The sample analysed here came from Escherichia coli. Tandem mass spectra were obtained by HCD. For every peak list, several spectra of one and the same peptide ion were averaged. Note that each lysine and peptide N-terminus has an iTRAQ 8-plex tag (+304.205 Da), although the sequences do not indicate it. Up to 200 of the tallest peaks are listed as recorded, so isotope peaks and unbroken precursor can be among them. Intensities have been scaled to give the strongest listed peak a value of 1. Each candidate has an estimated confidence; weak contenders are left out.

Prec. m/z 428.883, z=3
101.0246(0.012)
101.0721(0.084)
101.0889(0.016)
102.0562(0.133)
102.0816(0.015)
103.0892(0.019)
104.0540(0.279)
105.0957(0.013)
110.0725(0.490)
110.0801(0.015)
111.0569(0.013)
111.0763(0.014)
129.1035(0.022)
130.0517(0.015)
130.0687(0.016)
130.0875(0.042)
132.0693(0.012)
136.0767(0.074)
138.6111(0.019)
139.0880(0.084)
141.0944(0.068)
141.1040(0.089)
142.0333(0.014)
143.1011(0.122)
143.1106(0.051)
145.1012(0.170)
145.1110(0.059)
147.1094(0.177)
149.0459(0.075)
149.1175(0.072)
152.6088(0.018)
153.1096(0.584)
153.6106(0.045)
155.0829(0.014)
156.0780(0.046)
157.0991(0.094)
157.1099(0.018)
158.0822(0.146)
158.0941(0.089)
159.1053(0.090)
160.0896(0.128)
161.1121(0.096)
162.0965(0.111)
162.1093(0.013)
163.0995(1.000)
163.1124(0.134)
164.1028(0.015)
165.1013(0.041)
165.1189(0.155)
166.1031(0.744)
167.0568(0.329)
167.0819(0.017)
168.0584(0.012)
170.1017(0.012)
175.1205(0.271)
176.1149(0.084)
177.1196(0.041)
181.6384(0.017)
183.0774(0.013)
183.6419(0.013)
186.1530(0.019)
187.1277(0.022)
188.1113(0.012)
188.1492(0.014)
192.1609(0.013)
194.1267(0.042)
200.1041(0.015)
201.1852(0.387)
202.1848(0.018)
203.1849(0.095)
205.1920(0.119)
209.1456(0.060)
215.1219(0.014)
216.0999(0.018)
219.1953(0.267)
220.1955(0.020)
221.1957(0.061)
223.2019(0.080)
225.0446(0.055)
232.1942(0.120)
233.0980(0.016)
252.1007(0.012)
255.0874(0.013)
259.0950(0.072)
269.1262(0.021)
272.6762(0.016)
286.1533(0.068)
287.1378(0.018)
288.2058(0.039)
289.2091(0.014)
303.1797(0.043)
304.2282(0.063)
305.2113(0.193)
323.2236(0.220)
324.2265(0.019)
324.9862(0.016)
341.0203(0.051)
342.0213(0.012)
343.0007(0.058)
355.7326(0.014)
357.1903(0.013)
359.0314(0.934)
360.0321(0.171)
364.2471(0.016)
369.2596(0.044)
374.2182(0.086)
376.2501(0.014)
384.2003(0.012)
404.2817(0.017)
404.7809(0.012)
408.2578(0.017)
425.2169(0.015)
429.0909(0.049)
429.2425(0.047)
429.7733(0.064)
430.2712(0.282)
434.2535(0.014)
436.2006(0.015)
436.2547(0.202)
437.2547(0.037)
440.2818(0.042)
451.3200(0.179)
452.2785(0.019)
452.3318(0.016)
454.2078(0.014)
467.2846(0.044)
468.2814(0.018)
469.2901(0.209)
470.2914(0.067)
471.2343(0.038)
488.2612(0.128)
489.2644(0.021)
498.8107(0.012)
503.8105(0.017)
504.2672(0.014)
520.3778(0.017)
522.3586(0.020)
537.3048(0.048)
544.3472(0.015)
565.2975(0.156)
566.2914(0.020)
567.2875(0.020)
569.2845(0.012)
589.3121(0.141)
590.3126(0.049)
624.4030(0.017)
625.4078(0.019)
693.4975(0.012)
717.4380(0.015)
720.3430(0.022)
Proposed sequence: MEMTNAQR - 0.90
Mods: only the fixed ones
Molecular formula: C44[13C]7H89N16[15N]O17S2
Backbone bonds with an ion: 7 of 7
Protein match: UPF0304 protein YfbU (yfbU, P0A8W8)
Organism: Escherichia coli
Residues the ladder does not order: none
Fragment matches:
104.05,imm(M)
175.12,y1
436.25,b1
305.21,cleaved tag
565.30,b2
589.31,y5
102.06,imm(E)
488.26,y4
158.09,y1-NH3
374.22,y3
101.07,imm(Q)
286.15,y2-NH3
590.31,y5 isotope
537.30,a2
303.18,y2
471.23,y4-NH3
437.25,b1 isotope
720.34,y6
489.26,y4 isotope
566.29,b2 isotope
157.11,y1-H2O
408.26,a1
357.19,y3-NH3